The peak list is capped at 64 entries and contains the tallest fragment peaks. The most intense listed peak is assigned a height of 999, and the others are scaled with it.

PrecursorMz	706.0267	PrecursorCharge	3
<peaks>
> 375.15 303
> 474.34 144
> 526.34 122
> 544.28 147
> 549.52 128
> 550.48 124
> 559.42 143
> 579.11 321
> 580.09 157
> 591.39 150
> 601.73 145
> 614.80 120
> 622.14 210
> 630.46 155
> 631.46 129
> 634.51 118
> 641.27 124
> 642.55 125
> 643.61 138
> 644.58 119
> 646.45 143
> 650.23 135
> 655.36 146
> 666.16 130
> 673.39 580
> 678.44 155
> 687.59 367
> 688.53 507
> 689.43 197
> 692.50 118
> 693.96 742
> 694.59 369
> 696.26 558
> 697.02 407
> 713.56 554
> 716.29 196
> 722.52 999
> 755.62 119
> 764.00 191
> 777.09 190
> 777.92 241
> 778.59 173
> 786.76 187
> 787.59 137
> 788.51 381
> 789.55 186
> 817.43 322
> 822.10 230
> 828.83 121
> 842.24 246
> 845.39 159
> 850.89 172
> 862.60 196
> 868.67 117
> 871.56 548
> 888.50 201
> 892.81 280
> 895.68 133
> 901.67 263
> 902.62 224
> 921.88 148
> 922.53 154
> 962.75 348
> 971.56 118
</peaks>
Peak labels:
| m/z | ion |
|---|---|
| 375.15 | y3 |
| 474.34 | y4 |
| 544.28 | b6 |
| 614.80 | b12 2+ |
| 650.23 | b13 2+ |
| 673.39 | b7 |
| 716.29 | y6 |
| 722.52 | y13 2+ |
| 817.43 | y7 |
| 822.10 | b16 2+ |
| 850.89 | y15 2+ |
| 871.56 | b17 2+ |
| 888.50 | y8 |
| 901.67 | y16 2+ |
| 921.88 | b18 2+ |
| 962.75 | b19-H2O 2+ |
| 971.56 | b19 2+ |
Candidates:
1) GADATQEPPTFLATNQVTVR (confidence 90%)
Modified residues: none
Elemental formula: C91H146N26O32
Theoretical neutral mass: 2115.0596 Da
Mass error: -0.6 ppm
Precursor neutral mass: 2115.058 Da
Residues the ladder does not order: G1-A4, P8-L12, N15-Q16

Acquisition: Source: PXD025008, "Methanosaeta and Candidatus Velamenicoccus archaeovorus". Conditions of this sample: run type: fraction series; organism: Methanosaeta and Candidatus Velamenicoccus archaeovorus (enrichment culture); material: cells; medium: methanogenic medium with limonene as carbon source; fraction: gel slice 10. The digestion used trypsin. Spectra were acquired by CID fragmentation; the instrument was LTQ Orbitrap Velos. The fragment scans are low resolution (about ±0.5 m/z).